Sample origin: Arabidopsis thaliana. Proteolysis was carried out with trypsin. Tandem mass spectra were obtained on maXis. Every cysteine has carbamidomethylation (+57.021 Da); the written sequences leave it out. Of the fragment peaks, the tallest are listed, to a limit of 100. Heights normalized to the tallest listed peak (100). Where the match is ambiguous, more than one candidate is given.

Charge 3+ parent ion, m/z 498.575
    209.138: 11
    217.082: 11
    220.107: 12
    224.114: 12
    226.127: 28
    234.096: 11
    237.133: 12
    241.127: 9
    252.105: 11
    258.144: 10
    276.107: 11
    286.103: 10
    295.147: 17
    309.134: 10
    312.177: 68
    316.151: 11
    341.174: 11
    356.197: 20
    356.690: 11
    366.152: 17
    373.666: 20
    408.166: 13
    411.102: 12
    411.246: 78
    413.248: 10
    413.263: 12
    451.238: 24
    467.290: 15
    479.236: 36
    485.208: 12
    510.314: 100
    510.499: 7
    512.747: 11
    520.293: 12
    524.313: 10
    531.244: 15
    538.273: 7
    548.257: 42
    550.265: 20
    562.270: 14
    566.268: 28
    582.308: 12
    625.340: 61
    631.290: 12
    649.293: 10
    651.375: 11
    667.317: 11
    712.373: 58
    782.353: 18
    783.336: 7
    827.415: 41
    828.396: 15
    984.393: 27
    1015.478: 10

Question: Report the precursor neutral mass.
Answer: The value is 1492.703 Da, the product of (m/z − 1.00728) and 3.

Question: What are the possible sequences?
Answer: GGHGGLSTDSDVVHR
How sure: 99%

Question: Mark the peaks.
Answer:
209.138: int(VH-CO)
217.082: int(TD)
224.114: a3
234.096: b3-H2O
237.133: int(VH)
258.144: int(GLS)
295.147: y2-NH3
312.177: y2
356.690: y6++
366.152: b5
411.246: y3
451.238: a6
479.236: b6
510.314: y4
538.273: a7
548.257: b7-H2O
566.268: b7
625.340: y5
667.317: b8
712.373: y6
984.393: b11
1015.478: y9

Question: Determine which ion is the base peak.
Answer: m/z 510.314, ion y4, the last 4 residues (VVHR), charge 1+.

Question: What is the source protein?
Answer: Endoplasmin homolog (HSP90-7, Q9STX5), residues 48 to 62; it is shared, with other genes numbering 3.

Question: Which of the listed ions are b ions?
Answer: b5, b6, b7, b8 and b11.

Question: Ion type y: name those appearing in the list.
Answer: y2, y3, y4, y5, y6 and y9.